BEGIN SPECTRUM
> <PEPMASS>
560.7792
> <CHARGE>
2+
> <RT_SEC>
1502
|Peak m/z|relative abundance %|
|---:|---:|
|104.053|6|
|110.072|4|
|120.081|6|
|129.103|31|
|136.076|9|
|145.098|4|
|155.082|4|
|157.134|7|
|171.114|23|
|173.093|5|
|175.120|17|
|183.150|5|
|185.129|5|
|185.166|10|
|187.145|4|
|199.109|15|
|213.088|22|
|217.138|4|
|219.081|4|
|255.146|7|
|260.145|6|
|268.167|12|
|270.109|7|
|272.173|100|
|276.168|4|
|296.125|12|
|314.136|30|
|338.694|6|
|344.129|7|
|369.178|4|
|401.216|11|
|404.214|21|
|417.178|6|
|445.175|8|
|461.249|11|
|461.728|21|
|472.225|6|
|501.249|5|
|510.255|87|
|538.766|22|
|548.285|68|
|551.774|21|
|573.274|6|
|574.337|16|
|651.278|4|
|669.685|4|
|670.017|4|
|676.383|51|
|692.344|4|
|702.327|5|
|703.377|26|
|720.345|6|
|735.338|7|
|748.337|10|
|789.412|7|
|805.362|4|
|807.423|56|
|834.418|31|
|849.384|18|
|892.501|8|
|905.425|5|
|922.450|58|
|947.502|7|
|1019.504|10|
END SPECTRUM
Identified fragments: 175.120 -> y1; 272.173 -> y2; 401.216 -> y3; 548.285 -> y4; 676.383 -> y5; 338.694 -> y5++; 807.423 -> y6; 404.214 -> y6++; 922.450 -> y7; 461.728 -> y7++; 1019.504 -> y8; 510.255 -> y8++; 199.109 -> b2; 314.136 -> b3; 445.175 -> b4; 573.274 -> b5; 720.345 -> b6; 849.384 -> b7; 255.146 -> y2-NH3; 789.412 -> y6-H2O; 905.425 -> y7-NH3; 501.249 -> y8-H2O++; 296.125 -> b3-H2O; 702.327 -> b6-H2O; 171.114 -> a2; 692.344 -> a6; 551.774 -> parent-H2O++; 213.088 -> internal PD; 260.145 -> internal MK; 344.129 -> internal PDM; 472.225 -> internal PDMK; 748.337 -> internal PDMKFE; 104.053 -> M immonium; 120.081 -> F immonium
Rank 1: TPDMKFEPR 0.99
Modifications: none; Theoretical neutral mass: 1119.5383 Da; Error: +5.0 ppm; Explained intensity: 73%; Protein match: Oligopeptide/dipeptide ABC transporter, periplasmic oligopeptide/dipeptide-binding protein (DVU_0169, Q72FP4); Species: Nitratidesulfovibrio vulgaris; Neutral mass: 1119.544 Da; Order taken from the database: none

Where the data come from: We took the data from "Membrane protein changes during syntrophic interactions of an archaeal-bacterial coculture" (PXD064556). Species listed for the study: Nitratidesulfovibrio vulgaris str. Hildenborough and Methanococcus maripaludis S2. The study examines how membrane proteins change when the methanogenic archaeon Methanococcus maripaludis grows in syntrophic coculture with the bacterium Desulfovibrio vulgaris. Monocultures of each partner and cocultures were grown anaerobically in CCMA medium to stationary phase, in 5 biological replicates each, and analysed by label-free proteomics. The sample: material: whole cells; medium: CCMA medium, anaerobic, 37 °C; time: stationary phase. Proteins were proteolysed with trypsin. MS2 spectra: HCD, acquired on Orbitrap Exploris 480.